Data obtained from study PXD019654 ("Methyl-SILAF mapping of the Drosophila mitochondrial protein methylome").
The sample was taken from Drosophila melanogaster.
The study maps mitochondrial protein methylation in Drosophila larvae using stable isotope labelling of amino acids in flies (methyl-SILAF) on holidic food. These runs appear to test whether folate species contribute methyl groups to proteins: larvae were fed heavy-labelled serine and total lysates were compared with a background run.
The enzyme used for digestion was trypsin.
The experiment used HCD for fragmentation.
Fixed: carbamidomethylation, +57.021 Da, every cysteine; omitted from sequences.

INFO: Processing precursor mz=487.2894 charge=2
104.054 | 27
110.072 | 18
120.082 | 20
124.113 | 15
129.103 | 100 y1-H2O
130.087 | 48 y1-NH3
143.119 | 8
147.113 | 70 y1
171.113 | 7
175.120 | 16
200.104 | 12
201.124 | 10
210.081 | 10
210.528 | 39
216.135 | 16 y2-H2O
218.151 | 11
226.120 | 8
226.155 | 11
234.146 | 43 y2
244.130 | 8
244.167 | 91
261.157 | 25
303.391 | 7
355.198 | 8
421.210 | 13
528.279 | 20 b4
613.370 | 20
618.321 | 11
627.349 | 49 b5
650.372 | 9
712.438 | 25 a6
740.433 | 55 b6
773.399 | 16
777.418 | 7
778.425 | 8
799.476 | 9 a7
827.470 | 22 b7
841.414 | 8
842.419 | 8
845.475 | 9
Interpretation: LREEVLSK
Confidence in the match: confident, 98%
Formula: C42H76N12O14 | Precursor mass error: +4.0 ppm | Cleavages seen: 4 of 7 | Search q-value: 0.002 | Protein's organism: Drosophila melanogaster | Observed mass: 972.564 Da